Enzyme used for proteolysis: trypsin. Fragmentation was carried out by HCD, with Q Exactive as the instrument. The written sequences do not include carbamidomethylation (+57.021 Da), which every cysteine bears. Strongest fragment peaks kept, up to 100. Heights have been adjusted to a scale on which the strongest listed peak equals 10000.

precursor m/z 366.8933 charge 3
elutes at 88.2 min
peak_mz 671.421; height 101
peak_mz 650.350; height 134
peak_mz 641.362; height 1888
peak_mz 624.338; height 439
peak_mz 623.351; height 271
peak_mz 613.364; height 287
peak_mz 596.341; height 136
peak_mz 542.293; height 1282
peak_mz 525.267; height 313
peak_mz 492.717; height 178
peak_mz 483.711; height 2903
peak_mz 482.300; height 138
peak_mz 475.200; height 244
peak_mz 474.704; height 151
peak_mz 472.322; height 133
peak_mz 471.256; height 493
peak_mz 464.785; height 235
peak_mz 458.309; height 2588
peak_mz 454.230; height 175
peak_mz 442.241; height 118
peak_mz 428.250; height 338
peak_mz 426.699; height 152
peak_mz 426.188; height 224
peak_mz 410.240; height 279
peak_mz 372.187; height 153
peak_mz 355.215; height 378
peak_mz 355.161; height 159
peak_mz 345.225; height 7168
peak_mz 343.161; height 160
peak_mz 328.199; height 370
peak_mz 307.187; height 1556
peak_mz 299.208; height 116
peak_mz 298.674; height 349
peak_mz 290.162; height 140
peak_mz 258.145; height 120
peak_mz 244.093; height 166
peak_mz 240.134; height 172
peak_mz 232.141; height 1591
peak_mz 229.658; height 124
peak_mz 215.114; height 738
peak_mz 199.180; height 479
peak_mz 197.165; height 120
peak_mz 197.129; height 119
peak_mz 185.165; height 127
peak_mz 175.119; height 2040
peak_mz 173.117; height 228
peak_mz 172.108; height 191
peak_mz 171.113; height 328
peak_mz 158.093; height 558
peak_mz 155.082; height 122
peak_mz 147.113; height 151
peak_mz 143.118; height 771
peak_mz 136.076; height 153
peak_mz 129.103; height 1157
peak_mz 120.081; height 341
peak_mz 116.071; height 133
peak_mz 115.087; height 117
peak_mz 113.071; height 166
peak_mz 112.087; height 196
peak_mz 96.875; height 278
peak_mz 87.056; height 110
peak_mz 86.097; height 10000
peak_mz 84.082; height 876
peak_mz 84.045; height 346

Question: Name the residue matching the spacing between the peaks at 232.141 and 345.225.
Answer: Subtraction gives 113.084, which matches the residue mass of leucine or isoleucine (L/I) (113.084).

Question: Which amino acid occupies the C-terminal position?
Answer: Arginine, R.

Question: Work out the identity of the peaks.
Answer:
175.12	y1
232.14	y2
345.23	y3
173.12	y3++
458.31	y4
229.66	y4++
671.42	y6
464.79	y8++
171.11	b2
299.21	b3
428.25	b4
542.29	b5
641.36	b6
158.09	y1-NH3
215.11	y2-NH3
328.20	y3-NH3
410.24	b4-H2O
525.27	b5-NH3
623.35	b6-H2O
624.34	b6-NH3
143.12	a2
613.36	a6
240.13	int KE-H2O
244.09	int EN
258.15	int KE
343.16	int ENV
372.19	int KEN
471.26	int KENV
84.05	imm E-H2O
84.08	imm K-NH3
86.10	imm L/I
87.06	imm N
112.09	imm R-NH3

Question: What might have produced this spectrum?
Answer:
1. GLKENVIIGR, probability 0.99

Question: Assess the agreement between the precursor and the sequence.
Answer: The mass error is +2.2 ppm, as the calculated m/z is 366.8925.

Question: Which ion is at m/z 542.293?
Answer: m/z 542.293 is assigned as b5, that is, the first 5 residues (GLKEN), charge 1+.

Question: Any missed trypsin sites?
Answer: 1 left uncut: after K3.